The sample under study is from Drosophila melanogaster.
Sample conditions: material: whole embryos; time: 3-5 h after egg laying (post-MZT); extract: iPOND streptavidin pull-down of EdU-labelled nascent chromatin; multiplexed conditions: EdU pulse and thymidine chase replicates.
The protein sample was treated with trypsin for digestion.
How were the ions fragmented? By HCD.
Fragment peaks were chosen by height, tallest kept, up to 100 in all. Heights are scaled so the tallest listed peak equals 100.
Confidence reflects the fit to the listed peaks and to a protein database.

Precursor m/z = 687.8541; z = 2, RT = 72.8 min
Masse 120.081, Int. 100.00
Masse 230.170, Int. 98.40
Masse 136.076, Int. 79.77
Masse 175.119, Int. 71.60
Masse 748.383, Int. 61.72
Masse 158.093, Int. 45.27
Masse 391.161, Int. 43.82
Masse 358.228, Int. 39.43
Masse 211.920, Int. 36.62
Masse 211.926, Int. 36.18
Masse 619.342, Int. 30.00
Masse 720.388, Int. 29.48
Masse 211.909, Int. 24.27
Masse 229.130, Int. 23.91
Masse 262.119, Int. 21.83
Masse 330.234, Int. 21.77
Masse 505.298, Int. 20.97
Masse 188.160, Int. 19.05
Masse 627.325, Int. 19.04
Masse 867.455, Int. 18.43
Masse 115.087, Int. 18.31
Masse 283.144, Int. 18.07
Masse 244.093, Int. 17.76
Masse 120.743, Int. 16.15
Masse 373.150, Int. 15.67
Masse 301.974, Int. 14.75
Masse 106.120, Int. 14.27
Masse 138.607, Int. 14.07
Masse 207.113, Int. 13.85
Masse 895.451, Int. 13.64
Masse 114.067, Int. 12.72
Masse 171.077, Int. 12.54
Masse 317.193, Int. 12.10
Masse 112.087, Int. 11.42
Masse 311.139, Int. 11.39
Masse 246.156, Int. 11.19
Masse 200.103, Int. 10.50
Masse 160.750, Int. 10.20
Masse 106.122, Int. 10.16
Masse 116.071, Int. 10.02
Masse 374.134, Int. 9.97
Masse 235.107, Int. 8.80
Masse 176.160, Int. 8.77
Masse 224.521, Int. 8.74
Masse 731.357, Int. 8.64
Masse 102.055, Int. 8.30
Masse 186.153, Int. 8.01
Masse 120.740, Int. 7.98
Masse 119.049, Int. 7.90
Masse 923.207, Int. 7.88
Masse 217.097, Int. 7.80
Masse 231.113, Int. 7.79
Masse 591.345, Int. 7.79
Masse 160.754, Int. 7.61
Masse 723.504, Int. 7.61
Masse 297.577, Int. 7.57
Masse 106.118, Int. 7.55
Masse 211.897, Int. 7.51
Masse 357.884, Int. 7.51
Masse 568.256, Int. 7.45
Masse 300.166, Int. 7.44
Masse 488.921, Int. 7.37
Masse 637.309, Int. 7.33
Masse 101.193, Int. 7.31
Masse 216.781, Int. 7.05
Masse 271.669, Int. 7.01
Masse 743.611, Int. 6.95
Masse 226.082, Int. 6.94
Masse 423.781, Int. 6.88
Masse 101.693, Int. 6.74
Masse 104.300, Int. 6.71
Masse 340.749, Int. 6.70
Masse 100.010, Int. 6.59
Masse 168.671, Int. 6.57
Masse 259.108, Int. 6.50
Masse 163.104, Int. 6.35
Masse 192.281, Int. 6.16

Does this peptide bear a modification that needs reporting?
Yes. Modification entry: a TMT 6/10/11-plex tag on the N-terminus.

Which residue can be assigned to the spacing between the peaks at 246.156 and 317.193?
Observed difference: 71.037. Matching residue: alanine (A). Residue mass: 71.037.

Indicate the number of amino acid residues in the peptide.
Peptide length = 9 residues.

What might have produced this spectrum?
[TMT6plex]-QFNEFYAAR
ID confidence: 0.99

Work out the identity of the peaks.
120.081: immonium F
230.170: cleaved tag
136.076: immonium Y
175.119: y1
748.383: b4
158.093: y1-17
391.161: internal FNE
358.228: b1
619.342: b3
720.388: a4
229.130: y2-17
262.119: internal FN
330.234: a1
505.298: b2
627.325: y5
867.455: a5
283.144: internal FY-28
244.093: internal NE
373.150: internal FNE-18
207.113: internal YA-28
895.451: b5
317.193: y3
112.087: immonium R-17
311.139: internal FY
246.156: y2
235.107: internal YA
731.357: b4-17
102.055: immonium E
591.345: a3
300.166: y3-17
226.082: internal NE-18

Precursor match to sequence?
A theoretical m/z of 687.8538 puts the error at +0.4 ppm.

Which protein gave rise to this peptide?
Cullin homolog 1 (Cul1, Q24311), residues 565 to 573 (not unique: other genes encoding it, 1).